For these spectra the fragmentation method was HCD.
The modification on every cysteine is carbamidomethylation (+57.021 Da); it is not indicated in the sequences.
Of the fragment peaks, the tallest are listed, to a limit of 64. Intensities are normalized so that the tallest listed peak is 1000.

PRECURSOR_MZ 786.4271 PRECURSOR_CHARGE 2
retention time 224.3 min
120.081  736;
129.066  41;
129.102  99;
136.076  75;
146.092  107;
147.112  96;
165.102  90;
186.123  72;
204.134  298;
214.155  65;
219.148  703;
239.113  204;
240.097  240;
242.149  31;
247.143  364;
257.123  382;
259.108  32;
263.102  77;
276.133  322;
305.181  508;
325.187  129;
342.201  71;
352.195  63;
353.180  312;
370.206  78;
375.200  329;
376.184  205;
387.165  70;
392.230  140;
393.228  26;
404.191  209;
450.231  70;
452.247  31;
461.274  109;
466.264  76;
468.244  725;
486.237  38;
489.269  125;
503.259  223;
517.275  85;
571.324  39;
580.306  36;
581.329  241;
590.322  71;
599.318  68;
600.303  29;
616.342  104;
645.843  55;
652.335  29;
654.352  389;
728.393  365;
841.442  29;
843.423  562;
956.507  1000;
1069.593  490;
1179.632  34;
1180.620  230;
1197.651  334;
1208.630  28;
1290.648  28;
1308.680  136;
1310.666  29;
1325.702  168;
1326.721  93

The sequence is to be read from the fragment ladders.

The precursor has m/z 786.4271 and charge 2+, which gives a neutral mass of 1570.840 Da.

The y-ion series, read from the C-terminus, with a start of 19.018 (water plus a proton):
y1 147.112: +128.094 = K
y2 204.134: +57.022 = G
y3 305.181: +101.047 = T
y4 468.244: +163.063 = Y
y5 581.329: +113.085 = L/I
y6 728.393: +147.064 = F
y7 843.423: +115.030 = D
y8 956.507: +113.084 = L/I
y9 1069.593: +113.086 = L/I
y10 1197.651: +128.058 = Q
y11 1325.702: +128.051 = Q
What is left from the last y ion to MH+: 246.14 = a gap that may be F + V (this step gives no order)

b series, read from the N-terminus, beginning at a proton (1.007):
b2 247.143: +246.136 = a gap that may be F + V (this step gives no order)
b3 375.200: +128.057 = Q
b4 503.259: +128.059 = Q
b5 616.342: +113.083 = L/I

These singly charged ions give only part of the sequence: <gap 246.136>QQLLDFLYTGK. L stands for leucine or isoleucine, which have the same mass.

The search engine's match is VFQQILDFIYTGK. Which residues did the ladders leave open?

Gap 246.136 -> VF (246.137)
Its calculated mass is 1570.840 Da, and the precursor gives 1570.840.

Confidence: almost certain, 99%
Annotated peaks:
F immonium 120.081
y1-H2O 129.102
Y immonium 136.076
y1 147.112
y2-H2O 186.123
y2 204.134
int. QI-CO 214.155
a2 219.148
int. QI 242.149
b2 247.143
int. QQ 257.123
int. DF 263.102
int. FQ 276.133
y3 305.181
int. ILD 342.201
int. QQI 370.206
b3 375.200
int. LDF 376.184
int. FQQ 404.191
y4-H2O 450.231
y4 468.244
b4-NH3 486.237
int. ILDF 489.269
b4 503.259
int. FQQI 517.275
y5 581.329
y10-H2O++ 590.322
b5 616.342
y11-H2O++ 654.352
y6 728.393
y7 843.423
y8 956.507
y9 1069.593
y10-H2O 1179.632
y10-NH3 1180.620
y10 1197.651
y11-NH3 1308.680
y11 1325.702